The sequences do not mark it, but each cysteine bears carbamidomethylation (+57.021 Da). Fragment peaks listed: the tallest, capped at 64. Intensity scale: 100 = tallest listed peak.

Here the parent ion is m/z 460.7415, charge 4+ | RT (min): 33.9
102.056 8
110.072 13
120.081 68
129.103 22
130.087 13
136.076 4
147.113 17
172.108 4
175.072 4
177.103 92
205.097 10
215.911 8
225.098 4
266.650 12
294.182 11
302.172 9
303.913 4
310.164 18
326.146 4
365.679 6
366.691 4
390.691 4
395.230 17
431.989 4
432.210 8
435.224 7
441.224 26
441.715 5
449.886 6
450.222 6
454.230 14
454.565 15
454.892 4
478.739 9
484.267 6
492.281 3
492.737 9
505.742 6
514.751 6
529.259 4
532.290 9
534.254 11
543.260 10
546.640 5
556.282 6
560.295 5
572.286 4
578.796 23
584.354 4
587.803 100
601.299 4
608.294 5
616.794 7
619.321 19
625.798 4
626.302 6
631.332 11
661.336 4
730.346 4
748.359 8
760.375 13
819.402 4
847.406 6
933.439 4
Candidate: FLTRLFEGSGEARGGSR
Posterior probability: 0.90
Also possible: n/a
Molecular formula: C79H126N26O25 | Intensity explained: 17% | Cleavages seen: 4 of 16 | Species: Mus musculus | Residues whose order the peaks leave open: F1-E7, G8-G10, R13-R17
Annotated peaks:
102.056 8 imm E
110.072 13 n/a
120.081 68 imm F
129.103 22 n/a
130.087 13 n/a
136.076 4 n/a
147.113 17 n/a
172.108 4 n/a
175.072 4 n/a
177.103 92 n/a
205.097 10 n/a
215.911 8 n/a
225.098 4 n/a
266.650 12 y5(2+)
294.182 11 n/a
302.172 9 y6(2+)
303.913 4 n/a
310.164 18 n/a
326.146 4 n/a
365.679 6 n/a
366.691 4 y7(2+)
390.691 4 n/a
395.230 17 n/a
431.989 4 n/a
432.210 8 n/a
435.224 7 n/a
441.224 26 n/a
441.715 5 n/a
449.886 6 n/a
450.222 6 n/a
454.230 14 n/a
454.565 15 n/a
454.892 4 n/a
478.739 9 n/a
484.267 6 n/a
492.281 3 n/a
492.737 9 n/a
505.742 6 n/a
514.751 6 n/a
529.259 4 n/a
532.290 9 y5
534.254 11 n/a
543.260 10 n/a
546.640 5 n/a
556.282 6 n/a
560.295 5 n/a
572.286 4 n/a
578.796 23 n/a
584.354 4 n/a
587.803 100 n/a
601.299 4 n/a
608.294 5 n/a
616.794 7 n/a
619.321 19 b11(2+)
625.798 4 n/a
626.302 6 n/a
631.332 11 n/a
661.336 4 n/a
730.346 4 n/a
748.359 8 n/a
760.375 13 n/a
819.402 4 n/a
847.406 6 n/a
933.439 4 y10

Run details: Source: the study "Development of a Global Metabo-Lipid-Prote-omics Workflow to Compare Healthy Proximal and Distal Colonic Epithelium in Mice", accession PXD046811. The specimen is from Mus musculus. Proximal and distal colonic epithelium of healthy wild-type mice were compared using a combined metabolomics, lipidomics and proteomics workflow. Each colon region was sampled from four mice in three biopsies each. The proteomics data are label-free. Sample details: genotype: wild type; health: healthy. The enzyme used for digestion was trypsin. Instrument: Q Exactive HF-X (fragmentation by HCD).